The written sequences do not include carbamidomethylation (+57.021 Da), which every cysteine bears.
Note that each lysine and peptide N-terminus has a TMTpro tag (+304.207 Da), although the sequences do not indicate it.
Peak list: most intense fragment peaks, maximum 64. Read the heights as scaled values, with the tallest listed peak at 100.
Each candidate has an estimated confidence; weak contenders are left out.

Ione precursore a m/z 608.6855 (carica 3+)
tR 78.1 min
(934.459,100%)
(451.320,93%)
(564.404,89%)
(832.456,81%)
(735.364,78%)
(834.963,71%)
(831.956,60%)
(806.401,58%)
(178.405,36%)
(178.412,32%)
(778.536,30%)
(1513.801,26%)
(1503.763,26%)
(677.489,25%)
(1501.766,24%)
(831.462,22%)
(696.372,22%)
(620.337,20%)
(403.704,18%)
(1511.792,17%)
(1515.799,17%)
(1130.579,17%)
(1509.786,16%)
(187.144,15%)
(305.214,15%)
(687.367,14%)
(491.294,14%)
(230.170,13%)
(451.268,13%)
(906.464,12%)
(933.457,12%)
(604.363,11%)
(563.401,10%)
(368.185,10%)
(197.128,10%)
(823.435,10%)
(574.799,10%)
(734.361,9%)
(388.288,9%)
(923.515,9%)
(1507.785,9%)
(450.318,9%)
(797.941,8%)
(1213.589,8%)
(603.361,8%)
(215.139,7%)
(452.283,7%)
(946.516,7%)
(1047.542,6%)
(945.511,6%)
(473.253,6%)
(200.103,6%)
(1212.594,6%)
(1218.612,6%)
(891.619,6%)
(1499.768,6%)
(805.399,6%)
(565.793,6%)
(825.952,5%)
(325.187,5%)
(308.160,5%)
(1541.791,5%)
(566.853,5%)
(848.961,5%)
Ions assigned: none made
Leading candidate: unknown

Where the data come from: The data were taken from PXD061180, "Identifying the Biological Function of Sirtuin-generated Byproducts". Source organism: Homo sapiens. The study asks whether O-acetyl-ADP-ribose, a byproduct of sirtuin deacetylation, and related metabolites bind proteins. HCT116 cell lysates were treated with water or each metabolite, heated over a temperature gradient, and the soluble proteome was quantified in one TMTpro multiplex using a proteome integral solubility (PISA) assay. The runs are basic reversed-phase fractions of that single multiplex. Recorded for this sample: strain: HCT116; material: cell lysate; extract: soluble fraction after 48-58 °C heat gradient; multiplexed treatments: water control, O-acetyl-ADP-ribose, ADP-ribose, nicotinamide, NAD, AMP (1 mM each). Proteins were proteolysed with trypsin. Note that the data were acquired on Orbitrap Fusion Lumos with HCD fragmentation.